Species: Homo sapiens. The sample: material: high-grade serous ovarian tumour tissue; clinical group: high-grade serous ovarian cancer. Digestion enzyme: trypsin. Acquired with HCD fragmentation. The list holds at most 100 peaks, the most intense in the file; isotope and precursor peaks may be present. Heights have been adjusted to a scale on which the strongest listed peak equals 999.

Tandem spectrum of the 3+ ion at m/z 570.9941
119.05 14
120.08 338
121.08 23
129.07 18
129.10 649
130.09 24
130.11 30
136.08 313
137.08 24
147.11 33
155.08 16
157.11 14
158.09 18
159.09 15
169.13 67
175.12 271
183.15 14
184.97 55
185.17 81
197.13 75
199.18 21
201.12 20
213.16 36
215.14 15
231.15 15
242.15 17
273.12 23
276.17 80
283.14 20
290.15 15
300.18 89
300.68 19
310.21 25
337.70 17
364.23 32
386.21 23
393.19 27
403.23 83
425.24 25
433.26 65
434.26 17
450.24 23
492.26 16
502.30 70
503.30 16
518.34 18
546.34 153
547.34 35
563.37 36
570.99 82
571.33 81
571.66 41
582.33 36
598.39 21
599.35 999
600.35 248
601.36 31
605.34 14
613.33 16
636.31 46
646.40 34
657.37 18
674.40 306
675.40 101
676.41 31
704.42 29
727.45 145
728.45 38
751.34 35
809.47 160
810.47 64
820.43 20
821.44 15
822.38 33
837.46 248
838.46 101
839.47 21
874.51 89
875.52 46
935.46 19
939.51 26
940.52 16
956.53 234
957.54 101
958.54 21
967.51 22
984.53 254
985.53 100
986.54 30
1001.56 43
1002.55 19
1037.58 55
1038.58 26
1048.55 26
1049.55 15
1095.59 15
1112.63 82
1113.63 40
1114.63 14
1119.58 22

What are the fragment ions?
m/z 120.08: imm(F)
m/z 121.08: imm(F) isotope
m/z 136.08: imm(Y)
m/z 137.08: imm(Y) isotope
m/z 157.11: y1-H2O
m/z 158.09: y1-NH3
m/z 169.13: PV-CO internal
m/z 175.12: y1
m/z 185.17: VI-CO internal
m/z 197.13: PV internal
m/z 213.16: VI internal
m/z 242.15: LQ internal
m/z 273.12: y2-NH3
m/z 276.17: FK internal
m/z 290.15: y2
m/z 300.18: y5++
m/z 300.68: y5++ isotope
m/z 310.21: PVI internal
m/z 337.70: b5++
m/z 364.23: y6++
m/z 386.21: y3-NH3
m/z 403.23: y3
m/z 425.24: PVID internal
m/z 433.26: b3
m/z 434.26: b3 isotope
m/z 502.30: y4
m/z 503.30: y4 isotope
m/z 546.34: b4
m/z 547.34: b4 isotope
m/z 570.99: precursor+++
m/z 571.33: precursor+++ isotope
m/z 571.66: precursor+++ 2nd isotope
m/z 582.33: y5-NH3
m/z 599.35: y5
m/z 600.35: y5 isotope
m/z 601.36: y5 2nd isotope
m/z 605.34: b9++
m/z 646.40: a5
m/z 657.37: b5-NH3
m/z 674.40: b5
m/z 675.40: b5 isotope
m/z 676.41: b5 2nd isotope
m/z 727.45: y6
m/z 728.45: y6 isotope
m/z 809.47: a6
m/z 810.47: a6 isotope
m/z 820.43: b6-NH3
m/z 821.44: b6-NH3 isotope
m/z 837.46: b6
m/z 838.46: b6 isotope
m/z 839.47: b6 2nd isotope
m/z 874.51: y7
m/z 875.52: y7 isotope
m/z 956.53: a7
m/z 957.54: a7 isotope
m/z 958.54: a7 2nd isotope
m/z 967.51: b7-NH3
m/z 984.53: b7
m/z 985.53: b7 isotope
m/z 986.54: b7 2nd isotope
m/z 1037.58: y8
m/z 1038.58: y8 isotope
m/z 1095.59: b8-NH3
m/z 1112.63: b8
m/z 1113.63: b8 isotope
m/z 1114.63: b8 2nd isotope

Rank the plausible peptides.
RYLLQYFKPVIDR - firm